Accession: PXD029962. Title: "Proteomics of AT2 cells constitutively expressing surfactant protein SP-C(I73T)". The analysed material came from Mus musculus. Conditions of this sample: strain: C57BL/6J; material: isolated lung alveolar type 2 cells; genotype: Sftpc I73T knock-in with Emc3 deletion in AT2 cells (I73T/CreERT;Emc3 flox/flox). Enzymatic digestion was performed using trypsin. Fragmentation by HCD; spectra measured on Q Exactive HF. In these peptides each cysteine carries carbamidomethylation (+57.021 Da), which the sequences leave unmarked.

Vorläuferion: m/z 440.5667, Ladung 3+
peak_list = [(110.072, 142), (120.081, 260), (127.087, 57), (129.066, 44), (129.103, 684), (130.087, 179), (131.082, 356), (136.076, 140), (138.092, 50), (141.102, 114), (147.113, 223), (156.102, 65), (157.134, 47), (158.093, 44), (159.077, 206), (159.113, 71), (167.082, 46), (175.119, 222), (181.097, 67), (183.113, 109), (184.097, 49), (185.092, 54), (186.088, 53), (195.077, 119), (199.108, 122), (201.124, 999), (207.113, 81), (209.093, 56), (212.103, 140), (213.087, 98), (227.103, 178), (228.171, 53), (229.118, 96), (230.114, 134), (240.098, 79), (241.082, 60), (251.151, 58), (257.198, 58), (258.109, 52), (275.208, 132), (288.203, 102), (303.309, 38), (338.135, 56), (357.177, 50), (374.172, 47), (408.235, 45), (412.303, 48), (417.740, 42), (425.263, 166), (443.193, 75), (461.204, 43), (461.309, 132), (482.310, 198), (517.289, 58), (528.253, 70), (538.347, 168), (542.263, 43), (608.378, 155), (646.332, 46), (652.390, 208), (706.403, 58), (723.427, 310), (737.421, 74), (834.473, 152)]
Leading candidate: DLQEPEFSVKK (0.99)
Modified residues: none | Molecular formula: C59H94N14O20 | Calculated mass: 1318.6769 Da | Mass error: +1.1 ppm | Intensity explained: 41% | Observed mass: 1318.678 Da
Peak labels:
Imm-F 120.081
y1-H2O 129.103
y1-NH3 130.087
y1 147.113
a2 201.124
b2 229.118
y2-H2O 257.198
y2 275.208
b3 357.177
internal-PEF 374.172
y7^2+ 417.740
internal-PEFS 461.204
y4 461.309
y5 608.378
y6 737.421
y7 834.473